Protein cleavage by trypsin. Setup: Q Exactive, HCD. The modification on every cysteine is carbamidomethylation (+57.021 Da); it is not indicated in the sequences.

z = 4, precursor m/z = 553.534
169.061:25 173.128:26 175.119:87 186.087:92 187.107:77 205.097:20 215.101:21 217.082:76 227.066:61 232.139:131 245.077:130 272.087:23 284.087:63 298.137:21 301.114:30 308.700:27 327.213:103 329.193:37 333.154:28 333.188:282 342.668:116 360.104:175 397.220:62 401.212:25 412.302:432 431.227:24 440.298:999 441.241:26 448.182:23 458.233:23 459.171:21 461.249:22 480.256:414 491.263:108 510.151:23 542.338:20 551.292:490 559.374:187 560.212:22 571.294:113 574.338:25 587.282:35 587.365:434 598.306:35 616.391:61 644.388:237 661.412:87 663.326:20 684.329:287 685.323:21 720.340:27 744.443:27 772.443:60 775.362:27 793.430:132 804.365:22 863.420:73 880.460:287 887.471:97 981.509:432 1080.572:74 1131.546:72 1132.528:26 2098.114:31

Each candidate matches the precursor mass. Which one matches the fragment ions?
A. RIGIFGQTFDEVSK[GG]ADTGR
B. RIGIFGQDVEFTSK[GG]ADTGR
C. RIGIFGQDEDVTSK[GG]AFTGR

Answer: C
b and y ions that find a matching peak: 9 for A, 10 for B and 20 for C.

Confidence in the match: 0.99
Peaks accounted for: y1 175.119 | y2 232.139 | y3 333.188 | y4 480.256 | y5 551.292 | y6 793.430 | y6 2+ 397.220 | y7 880.460 | y8 981.509 | y8 2+ 491.263 | y9 1080.572 | y10 2+ 598.306 | y12 2+ 720.340 | b3 327.213 | b4 440.298 | b5 587.365 | b6 644.388 | b7 772.443 | b8 887.471 | b10 1131.546 | y13-H2O 2+ 775.362 | y14-NH3 2+ 804.365 | a4 412.302 | a5 559.374 | a6 616.391 | int GQ 186.087 | int DV-CO 187.107 | int FG 205.097 | int DV 215.101 | int DE-CO 217.082 | int DE-H2O 227.066 | int DE 245.077 | int GQD 301.114 | int FGQ 333.154 | int DED 360.104 | int SK[GG]A 401.212 | int TSK[GG] 431.227 | int FGQD 448.182 | int DEDV 459.171 | int K[GG]AF 461.249